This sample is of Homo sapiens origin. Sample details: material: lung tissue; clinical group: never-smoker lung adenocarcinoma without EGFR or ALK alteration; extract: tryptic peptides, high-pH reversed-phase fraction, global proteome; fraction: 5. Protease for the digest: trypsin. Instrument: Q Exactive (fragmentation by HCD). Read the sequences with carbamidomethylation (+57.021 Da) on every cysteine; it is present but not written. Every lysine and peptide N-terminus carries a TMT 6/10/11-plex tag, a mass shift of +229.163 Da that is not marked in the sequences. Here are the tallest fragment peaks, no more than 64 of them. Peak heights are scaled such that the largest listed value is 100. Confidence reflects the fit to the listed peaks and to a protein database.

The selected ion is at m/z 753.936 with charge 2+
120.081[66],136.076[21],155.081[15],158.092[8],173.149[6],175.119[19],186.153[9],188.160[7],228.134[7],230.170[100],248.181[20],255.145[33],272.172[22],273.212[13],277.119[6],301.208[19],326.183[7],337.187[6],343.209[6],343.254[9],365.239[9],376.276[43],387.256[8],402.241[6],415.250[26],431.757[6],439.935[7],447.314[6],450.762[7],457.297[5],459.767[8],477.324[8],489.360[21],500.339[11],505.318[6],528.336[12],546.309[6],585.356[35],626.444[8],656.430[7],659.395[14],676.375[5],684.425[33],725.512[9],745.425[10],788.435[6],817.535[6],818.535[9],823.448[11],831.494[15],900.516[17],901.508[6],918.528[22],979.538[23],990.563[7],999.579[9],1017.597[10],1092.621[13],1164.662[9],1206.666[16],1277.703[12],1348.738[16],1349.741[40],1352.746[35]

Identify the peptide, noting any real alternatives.
ANLGVFSVFAPR (very strong)

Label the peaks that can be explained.
175.12	y1
272.17	y2
343.21	y3
676.38	y6
823.45	y7
979.54	y9
1092.62	y10
1206.67	y11
301.21	b1
415.25	b2
528.34	b3
585.36	b4
684.43	b5
831.49	b6
918.53	b7
1017.60	b8
1164.66	b9
158.09	y1-NH3
255.15	y2-NH3
326.18	y3-NH3
900.52	b7-H2O
999.58	b8-H2O
273.21	a1
387.26	a2
500.34	a3
656.43	a5
745.43	precursor-NH3++
228.13	NL internal
120.08	imm(F)
230.17	whole tag

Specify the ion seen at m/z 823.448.
The ion y7 gives the peak at m/z 823.448; it corresponds to the last 7 residues (FSVFAPR), charge 1+.

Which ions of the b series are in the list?
b1, b2, b3, b4, b5, b6, b7, b8 and b9.

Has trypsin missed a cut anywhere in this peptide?
The peptide contains none.

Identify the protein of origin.
Structural maintenance of chromosomes flexible hinge domain-containing protein 1 (SMCHD1, A6NHR9), residues 1325 to 1336.